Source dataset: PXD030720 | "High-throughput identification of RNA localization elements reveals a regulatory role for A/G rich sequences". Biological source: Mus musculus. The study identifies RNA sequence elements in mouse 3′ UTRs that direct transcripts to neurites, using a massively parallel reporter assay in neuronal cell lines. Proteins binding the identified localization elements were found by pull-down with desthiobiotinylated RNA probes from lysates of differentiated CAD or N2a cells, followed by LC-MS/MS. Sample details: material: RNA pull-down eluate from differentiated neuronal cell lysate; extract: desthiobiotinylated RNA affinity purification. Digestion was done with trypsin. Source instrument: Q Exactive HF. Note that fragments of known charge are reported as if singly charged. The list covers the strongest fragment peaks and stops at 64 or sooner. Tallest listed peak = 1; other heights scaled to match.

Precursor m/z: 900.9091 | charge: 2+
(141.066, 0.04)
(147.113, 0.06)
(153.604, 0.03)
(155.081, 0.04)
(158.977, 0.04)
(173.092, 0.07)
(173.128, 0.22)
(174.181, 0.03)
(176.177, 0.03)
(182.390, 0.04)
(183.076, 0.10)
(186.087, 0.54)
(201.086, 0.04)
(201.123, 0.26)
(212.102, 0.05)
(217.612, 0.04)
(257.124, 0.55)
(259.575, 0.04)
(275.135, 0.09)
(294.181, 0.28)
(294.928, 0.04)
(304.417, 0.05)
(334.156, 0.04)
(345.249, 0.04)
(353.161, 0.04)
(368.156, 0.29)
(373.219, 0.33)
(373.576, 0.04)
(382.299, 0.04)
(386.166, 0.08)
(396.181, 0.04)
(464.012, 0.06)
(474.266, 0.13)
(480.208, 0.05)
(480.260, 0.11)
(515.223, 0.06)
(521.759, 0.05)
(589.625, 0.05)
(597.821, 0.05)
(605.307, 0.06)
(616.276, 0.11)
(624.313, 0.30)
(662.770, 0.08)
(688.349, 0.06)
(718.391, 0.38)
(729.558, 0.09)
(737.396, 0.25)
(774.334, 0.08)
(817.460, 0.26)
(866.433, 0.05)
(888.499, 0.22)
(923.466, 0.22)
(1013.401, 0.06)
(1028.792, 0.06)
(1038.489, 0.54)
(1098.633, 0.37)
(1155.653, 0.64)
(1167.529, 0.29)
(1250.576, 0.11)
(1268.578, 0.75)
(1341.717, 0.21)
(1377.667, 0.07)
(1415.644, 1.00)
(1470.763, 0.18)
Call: EAGQFTEDGELGSWFK 0.99
Matched intensity: 55%
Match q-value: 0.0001
Precursor neutral mass: 1799.804 Da
Peaks accounted for:
(141.066, 0.04) (?)
(147.113, 0.06) (y(1))
(153.604, 0.03) (?)
(155.081, 0.04) (?)
(158.977, 0.04) (?)
(173.092, 0.07) (a(2))
(173.128, 0.22) (?)
(174.181, 0.03) (?)
(176.177, 0.03) (?)
(182.390, 0.04) (?)
(183.076, 0.10) (b(2)-H2O)
(186.087, 0.54) (int(GQ))
(201.086, 0.04) (b(2))
(201.123, 0.26) (?)
(212.102, 0.05) (?)
(217.612, 0.04) (?)
(257.124, 0.55) (int(AGQ))
(259.575, 0.04) (?)
(275.135, 0.09) (?)
(294.181, 0.28) (y(2))
(294.928, 0.04) (?)
(304.417, 0.05) (?)
(334.156, 0.04) (int(WF))
(345.249, 0.04) (?)
(353.161, 0.04) (?)
(368.156, 0.29) (b(4)-H2O)
(373.219, 0.33) (?)
(373.576, 0.04) (?)
(382.299, 0.04) (?)
(386.166, 0.08) (b(4))
(396.181, 0.04) (?)
(464.012, 0.06) (?)
(474.266, 0.13) (?)
(480.208, 0.05) (?)
(480.260, 0.11) (y(3))
(515.223, 0.06) (b(5)-H2O)
(521.759, 0.05) (?)
(589.625, 0.05) (?)
(597.821, 0.05) (?)
(605.307, 0.06) (?)
(616.276, 0.11) (b(6)-H2O)
(624.313, 0.30) (y(5))
(662.770, 0.08) (?)
(688.349, 0.06) (?)
(718.391, 0.38) (?)
(729.558, 0.09) (?)
(737.396, 0.25) (y(6))
(774.334, 0.08) (?)
(817.460, 0.26) (?)
(866.433, 0.05) (y(7))
(888.499, 0.22) (?)
(923.466, 0.22) (y(8))
(1013.401, 0.06) (?)
(1028.792, 0.06) (?)
(1038.489, 0.54) (y(9))
(1098.633, 0.37) (?)
(1155.653, 0.64) (?)
(1167.529, 0.29) (y(10))
(1250.576, 0.11) (y(11)-H2O)
(1268.578, 0.75) (y(11))
(1341.717, 0.21) (?)
(1377.667, 0.07) (?)
(1415.644, 1.00) (y(12))
(1470.763, 0.18) (?)